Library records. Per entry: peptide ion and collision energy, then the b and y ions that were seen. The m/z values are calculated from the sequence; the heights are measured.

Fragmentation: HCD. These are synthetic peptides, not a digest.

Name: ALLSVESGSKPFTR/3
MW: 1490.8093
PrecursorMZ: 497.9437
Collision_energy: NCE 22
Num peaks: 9
185.128 22 b2
298.213 4 b3
440.238 3 y8++
504.759 6 y9++
520.288 2 y4
554.293 11 y10++
597.809 54 y11++
654.351 100 y12++
710.893 2 y13++

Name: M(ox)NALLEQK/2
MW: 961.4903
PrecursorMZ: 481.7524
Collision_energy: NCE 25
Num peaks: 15
147.113 23 y1
259.153 2 y4++
262.086 81 b2
275.171 40 y2
315.695 1 y5++
333.123 70 b3
404.214 53 y3
446.207 28 b4
517.298 96 y4
559.291 10 b5
630.382 100 y5
688.333 9 b6
701.419 85 y6
815.462 32 y7
816.392 4 b7

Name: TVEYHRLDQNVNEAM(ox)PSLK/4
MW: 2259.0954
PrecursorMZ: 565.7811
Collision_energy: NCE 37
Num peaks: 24
147.113 23 y1
201.123 52 b2
222.644 4 y4++
260.197 19 y2
296.162 9 y5++
330.166 15 b3
347.229 17 y3
444.282 100 y4
507.754 22 b8++
557.269 4 b14+++
571.783 32 b9++
591.317 23 y5
628.805 82 b10++
662.354 18 y6
678.339 13 b11++
735.360 13 b12++
786.389 5 b6
791.397 13 y7
799.882 5 b13++
905.440 11 y8
1014.500 17 b8
1057.502 11 b18++
1142.559 4 b9
1256.602 7 b10

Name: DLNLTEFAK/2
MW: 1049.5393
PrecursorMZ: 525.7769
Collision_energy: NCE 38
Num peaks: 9
147.113 100 y1
218.150 48 y2
229.118 44 b2
343.161 32 b3
365.218 78 y3
494.261 32 y4
595.309 69 y5
708.393 40 y6
822.436 49 y7

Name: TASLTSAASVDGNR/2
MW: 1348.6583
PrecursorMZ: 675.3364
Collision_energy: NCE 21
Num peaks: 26
173.092 25 b2
175.119 4 y1
260.124 27 b3
289.162 3 y2
346.183 18 y3
373.208 21 b4
461.210 38 y4
474.256 29 b5
489.236 8 y10++
545.778 9 y11++
560.279 28 y5
561.288 15 b6
589.294 34 y12++
624.813 3 y13++
632.325 18 b7
647.311 90 y6
703.362 18 b8
718.348 100 y7
789.385 55 y8
790.394 22 b9
876.417 97 y9
889.463 3 b10
977.465 92 y10
1004.490 4 b11
1090.549 13 y11
1177.581 20 y12

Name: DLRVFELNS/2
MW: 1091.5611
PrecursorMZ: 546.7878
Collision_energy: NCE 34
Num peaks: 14
106.050 16 y1
220.093 38 y2
229.118 6 b2
316.182 2 b5++
333.177 4 y3
380.703 12 b6++
385.219 15 b3
437.245 2 b7++
484.288 10 b4
631.356 23 b5
760.399 100 b6
864.457 1 y7
873.483 50 b7
987.526 8 b8